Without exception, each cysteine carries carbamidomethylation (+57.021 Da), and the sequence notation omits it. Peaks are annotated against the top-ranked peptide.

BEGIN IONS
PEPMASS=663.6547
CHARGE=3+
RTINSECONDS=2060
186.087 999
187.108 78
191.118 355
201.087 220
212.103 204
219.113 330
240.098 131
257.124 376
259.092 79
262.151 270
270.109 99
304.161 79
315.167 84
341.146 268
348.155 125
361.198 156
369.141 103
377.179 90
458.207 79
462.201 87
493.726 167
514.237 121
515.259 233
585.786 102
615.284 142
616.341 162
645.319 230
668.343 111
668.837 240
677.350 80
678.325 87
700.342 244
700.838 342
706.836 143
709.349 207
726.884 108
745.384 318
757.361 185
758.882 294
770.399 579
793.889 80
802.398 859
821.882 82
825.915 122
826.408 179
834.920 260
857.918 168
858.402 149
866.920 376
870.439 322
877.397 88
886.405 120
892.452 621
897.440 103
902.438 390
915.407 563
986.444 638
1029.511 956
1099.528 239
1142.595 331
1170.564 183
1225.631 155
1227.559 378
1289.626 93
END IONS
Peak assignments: {"b2": 186.087, "internal-SV": 187.108, "internal-AE": 201.087, "b3-NH3": 240.098, "b3": 257.124, "y2": 304.161, "internal-SVQ": 315.167, "b4-NH3": 369.141, "internal-SVQM(ox)": 462.201, "y8++": 515.259, "y5": 616.341, "y10++": 645.319, "y11-CH4SO++": 677.350, "y11-H2O++": 700.342, "y11-NH3++": 700.838, "y11++": 709.349, "y12-CH4SO++": 726.884, "y6": 745.384, "y12++": 758.882, "y13-CH4SO++": 770.399, "y13-NH3++": 793.889, "y13++": 802.398, "y14-CH4SO++": 834.920, "y14-H2O++": 857.918, "y14-NH3++": 858.402, "y14++": 866.920, "y15-CH4SO++": 870.439, "y7": 892.452, "y15++": 902.438, "y8": 1029.511, "y9": 1142.595, "y10-CH4SO": 1225.631, "y10": 1289.626}
What it could be:
- ANAESVQM(ox)IHFEQAIER | 0.99
Chemical formula: C84H133N25O29S; Calculated monoisotopic mass: 1987.9422 Da; Share of listed intensity explained: 62%; Backbone bonds with an ion: 12 of 16; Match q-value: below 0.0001; Source protein: Mitochondrial respiratory chain complexes assembly protein rca1-like protein (CTHT_0029080, G0S820); Protein positions: 685-701; Taxon: Chaetomium thermophilum; Neutral mass: 1987.942 Da; Stretches of unproven order: A1-N2, Q13-I15, E16-R17
Probably co-isolated: FAEETGGQALAGGWTHDSR, charge 3, m/z 663.97; its peaks: b2 219.113, y2 262.151, b3 348.155, y3 377.179, y4 514.237, y5 615.284, y8 915.407, y9 986.444, y10 1099.528, y11 1170.564

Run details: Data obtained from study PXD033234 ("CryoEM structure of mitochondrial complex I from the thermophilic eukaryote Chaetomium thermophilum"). The origin of the sample is Thermochaetoides thermophila. Sample details: material: purified mitochondrial complex I. Digestion of the proteins employed trypsin. Measured on Orbitrap Fusion Lumos (HCD).